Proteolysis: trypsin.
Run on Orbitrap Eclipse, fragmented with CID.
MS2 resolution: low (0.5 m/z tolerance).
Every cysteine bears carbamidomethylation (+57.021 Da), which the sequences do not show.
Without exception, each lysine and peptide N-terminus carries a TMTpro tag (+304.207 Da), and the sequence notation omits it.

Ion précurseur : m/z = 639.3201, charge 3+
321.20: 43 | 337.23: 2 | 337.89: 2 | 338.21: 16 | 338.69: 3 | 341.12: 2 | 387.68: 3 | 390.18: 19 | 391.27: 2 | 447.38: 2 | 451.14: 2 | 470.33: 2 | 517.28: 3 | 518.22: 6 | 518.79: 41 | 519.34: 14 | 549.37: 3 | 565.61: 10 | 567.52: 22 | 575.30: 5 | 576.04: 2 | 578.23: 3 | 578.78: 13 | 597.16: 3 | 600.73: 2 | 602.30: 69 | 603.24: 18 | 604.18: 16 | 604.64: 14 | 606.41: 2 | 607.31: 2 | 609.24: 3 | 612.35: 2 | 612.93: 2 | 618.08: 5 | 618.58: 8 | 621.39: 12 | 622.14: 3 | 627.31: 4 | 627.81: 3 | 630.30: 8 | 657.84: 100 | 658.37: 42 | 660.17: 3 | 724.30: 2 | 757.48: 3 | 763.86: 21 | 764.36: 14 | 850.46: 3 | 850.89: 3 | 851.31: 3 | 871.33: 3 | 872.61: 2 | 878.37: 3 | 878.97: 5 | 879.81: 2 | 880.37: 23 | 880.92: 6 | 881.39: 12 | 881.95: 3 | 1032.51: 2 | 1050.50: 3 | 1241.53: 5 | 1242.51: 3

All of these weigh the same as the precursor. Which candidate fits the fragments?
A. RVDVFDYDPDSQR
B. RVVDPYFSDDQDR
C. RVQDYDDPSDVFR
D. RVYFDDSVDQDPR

The answer is A.

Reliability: high
Marked peaks: b3 2+ = 338.21, y3 = 390.18, y3 isotope = 391.27, b6 2+ = 518.79, y5 = 602.30, y5 isotope = 603.24, y10 2+ = 621.39, b8 2+ = 657.84, b4-NH3 = 757.48, b10 2+ = 763.86, y7 = 880.37, y10 = 1241.53, y10 isotope = 1242.51